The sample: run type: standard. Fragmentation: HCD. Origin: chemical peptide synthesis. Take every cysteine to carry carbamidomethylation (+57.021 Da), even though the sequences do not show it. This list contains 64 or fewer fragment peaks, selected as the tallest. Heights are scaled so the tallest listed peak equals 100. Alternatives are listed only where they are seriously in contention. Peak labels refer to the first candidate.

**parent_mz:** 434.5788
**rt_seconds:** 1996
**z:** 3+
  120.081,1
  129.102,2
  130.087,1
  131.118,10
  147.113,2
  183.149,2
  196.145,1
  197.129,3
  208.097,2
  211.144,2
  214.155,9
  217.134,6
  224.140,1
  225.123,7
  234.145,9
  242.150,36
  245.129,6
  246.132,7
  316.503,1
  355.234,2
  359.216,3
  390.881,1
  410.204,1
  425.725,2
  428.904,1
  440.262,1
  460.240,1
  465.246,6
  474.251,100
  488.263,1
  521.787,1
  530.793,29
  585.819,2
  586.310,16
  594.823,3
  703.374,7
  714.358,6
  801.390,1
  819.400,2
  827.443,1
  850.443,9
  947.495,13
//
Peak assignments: y1 +K = 147.113; y2 +S = 234.145; y4 +PE = 460.240; y6 +SR = 703.374; y7 +F = 850.443; y7^2 = 425.725; y8 +P = 947.495; y8^2 = 474.251; y8^3 = 316.503; y9^2 +I = 530.793; y10^2 +Q = 594.823; b2 +LQ = 242.150; b3 +I = 355.234; y1-18 = 129.102; y1-17 = 130.087; y8-18^2 = 465.246; y9-18^2 = 521.787; y10-18^2 = 585.819; y10-17^2 = 586.310; b2-18 = 224.140; b2-17 = 225.123; a2 = 214.155; p-17^3 = 428.904; IP-28 internal = 183.149; IP internal = 211.144; PF-28 internal = 217.134; PF internal = 245.129; PFSR internal = 488.263; PFSRPE internal = 714.358; imm F = 120.081
Putative IDs:
1. LQIPFSRPESK (99%)
Elemental formula: C59H96N16O17
Theoretical neutral mass: 1300.7139 Da
Intensity explained: 89%
Cleavages seen: 8 of 10